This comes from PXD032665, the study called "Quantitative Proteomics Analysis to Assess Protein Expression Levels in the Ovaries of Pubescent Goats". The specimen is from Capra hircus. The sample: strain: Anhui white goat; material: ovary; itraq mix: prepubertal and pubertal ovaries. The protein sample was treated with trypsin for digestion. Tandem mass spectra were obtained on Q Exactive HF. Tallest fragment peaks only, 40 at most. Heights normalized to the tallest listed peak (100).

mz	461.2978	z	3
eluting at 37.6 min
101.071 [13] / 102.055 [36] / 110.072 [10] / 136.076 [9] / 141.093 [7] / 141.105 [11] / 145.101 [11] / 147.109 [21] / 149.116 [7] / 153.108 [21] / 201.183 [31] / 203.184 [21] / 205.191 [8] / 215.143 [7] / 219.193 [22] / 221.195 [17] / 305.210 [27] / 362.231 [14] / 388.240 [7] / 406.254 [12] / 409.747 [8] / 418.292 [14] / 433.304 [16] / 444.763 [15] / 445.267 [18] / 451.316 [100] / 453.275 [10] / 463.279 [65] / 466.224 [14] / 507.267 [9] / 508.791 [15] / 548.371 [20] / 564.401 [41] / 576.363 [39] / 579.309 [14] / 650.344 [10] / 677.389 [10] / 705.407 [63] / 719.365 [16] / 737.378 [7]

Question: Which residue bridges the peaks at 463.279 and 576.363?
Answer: With a residue mass of 113.084, leucine or isoleucine (L/I) matches the gap of 113.084.

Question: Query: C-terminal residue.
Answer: Lysine, written K.

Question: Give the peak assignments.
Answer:
mz,ion
102.055,immonium E
305.210,tag ion
406.254,b1
433.304,y1-H2O
445.267,b2-H2O
451.316,y1
463.279,b2
548.371,a3
564.401,y2
576.363,b3
705.407,b4

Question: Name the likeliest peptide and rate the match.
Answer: [+304.2054]-TGIEIIK[+304.2054]
Match confidence: 99%

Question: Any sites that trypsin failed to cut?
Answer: Zero missed sites.

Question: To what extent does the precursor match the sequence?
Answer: Calculated m/z 461.3007 implies an error of -6.2 ppm.

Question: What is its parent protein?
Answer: 60 kDa heat shock protein, mitochondrial (HSPD1, A0A452DQM6), residues 463 to 469 (shared; other genes: 1).

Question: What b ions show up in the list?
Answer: b1, b2, b3 and b4.